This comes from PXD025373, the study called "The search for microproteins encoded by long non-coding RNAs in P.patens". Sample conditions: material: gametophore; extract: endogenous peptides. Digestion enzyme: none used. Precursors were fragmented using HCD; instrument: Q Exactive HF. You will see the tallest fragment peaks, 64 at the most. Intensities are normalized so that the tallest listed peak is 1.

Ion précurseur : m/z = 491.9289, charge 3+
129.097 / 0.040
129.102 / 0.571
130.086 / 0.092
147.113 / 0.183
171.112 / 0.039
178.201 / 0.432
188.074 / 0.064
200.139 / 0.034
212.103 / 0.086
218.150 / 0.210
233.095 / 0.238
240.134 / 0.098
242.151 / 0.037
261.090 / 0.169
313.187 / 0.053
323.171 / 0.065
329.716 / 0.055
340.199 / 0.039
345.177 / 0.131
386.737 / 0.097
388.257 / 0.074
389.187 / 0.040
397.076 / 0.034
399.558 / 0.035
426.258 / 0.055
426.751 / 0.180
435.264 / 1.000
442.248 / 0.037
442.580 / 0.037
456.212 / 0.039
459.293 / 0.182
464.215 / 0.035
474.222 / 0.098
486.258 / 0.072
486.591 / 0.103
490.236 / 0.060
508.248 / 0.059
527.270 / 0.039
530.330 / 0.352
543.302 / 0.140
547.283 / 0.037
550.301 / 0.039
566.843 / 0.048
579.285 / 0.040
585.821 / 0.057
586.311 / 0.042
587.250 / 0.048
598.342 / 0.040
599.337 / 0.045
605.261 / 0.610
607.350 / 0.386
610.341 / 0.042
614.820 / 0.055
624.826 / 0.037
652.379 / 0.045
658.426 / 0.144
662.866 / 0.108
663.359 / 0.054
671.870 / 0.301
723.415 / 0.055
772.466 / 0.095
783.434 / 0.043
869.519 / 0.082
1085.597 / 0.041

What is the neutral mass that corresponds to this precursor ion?
It is 1472.765 Da, since (m/z − 1.00728) × 3 gives that value.

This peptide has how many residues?
14 amino acid residues.

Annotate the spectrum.
147.11 y1 +K, 218.15 y2 +A, 388.26 y4 +AV, 459.29 y5 +A, 530.33 y6 +A, 658.43 y7 +K, 329.72 y7++, 772.47 y8 +N, 386.74 y8++, 869.52 y9 +P, 435.26 y9++, 1085.60 y11 +TD, 543.30 y11++, 607.35 y12++ +K, 671.87 y13++ +E, 261.09 b2 +ME, 389.19 b3 +K, 490.24 b4 +T, 605.26 b5 +D, 508.25 b9++, 579.29 b11++ +AA, 129.10 y1-H2O, 130.09 y1-NH3, 200.14 y2-H2O, 426.75 y9-NH3++, 598.34 y12-H2O++, 662.87 y13-H2O++, 663.36 y13-NH3++, 587.25 b5-H2O, 464.22 b8-NH3++, 233.10 a2, 486.26 p-NH3+++, 171.11 internal AV, 212.10 internal PN, 242.15 internal AAV, 313.19 internal AAAV, 340.20 internal PNK, 345.18 internal KTD, 474.22 internal EKTD, 486.59 p-NH3+++ isotope

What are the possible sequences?
MEKTDPNKAAAVAK
Assignment confidence: 0.99

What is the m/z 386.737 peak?
That's y8++ at m/z 386.737, in other words the last 8 residues (NKAAAVAK), charge 2+.